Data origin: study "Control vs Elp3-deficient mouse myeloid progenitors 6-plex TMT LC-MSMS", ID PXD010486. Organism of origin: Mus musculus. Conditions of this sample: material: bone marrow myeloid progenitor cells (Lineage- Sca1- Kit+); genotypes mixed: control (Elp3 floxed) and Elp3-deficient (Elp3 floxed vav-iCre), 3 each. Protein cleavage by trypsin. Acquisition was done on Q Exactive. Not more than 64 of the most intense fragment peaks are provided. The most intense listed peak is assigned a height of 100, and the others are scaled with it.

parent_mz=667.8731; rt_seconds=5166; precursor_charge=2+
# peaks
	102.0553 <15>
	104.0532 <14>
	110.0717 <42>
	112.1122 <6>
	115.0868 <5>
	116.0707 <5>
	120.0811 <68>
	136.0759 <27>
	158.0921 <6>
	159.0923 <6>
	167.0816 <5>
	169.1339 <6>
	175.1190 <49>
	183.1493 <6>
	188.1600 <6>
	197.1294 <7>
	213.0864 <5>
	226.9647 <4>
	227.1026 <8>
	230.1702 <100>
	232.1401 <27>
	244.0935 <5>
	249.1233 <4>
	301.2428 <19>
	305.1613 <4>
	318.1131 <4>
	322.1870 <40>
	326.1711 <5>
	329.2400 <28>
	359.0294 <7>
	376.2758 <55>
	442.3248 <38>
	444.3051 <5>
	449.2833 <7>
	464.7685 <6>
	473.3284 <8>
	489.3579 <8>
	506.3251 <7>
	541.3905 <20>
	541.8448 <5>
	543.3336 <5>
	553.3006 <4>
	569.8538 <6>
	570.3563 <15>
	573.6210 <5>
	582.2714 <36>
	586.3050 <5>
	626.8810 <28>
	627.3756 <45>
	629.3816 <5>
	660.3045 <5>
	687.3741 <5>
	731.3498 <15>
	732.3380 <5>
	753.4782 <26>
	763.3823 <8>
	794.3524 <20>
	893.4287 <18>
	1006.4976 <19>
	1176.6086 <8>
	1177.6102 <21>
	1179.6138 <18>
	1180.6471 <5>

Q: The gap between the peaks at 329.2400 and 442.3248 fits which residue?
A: The residue mass of leucine or isoleucine (L/I) is 113.0841, which matches the gap of 113.0848.

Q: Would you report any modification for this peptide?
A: Yes. Reportable: a TMT 6/10/11-plex tag on the N-terminus and deamidation on N5.

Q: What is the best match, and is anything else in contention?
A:
#1 (tmt)-VIVPN(deam)MEFR (confidence 0.99)

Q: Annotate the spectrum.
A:
230.1702 → whole tag
120.0811 → immonium F
175.1190 → y1
322.1870 → y2
442.3248 → b2
582.2714 → y4
329.2400 → b1
753.4782 → b5
794.3524 → y6
541.3905 → b3
301.2428 → a1
1006.4976 → y8
893.4287 → y7
102.0553 → immonium E
104.0532 → immonium M
158.0921 → y1-NH3
305.1613 → y2-NH3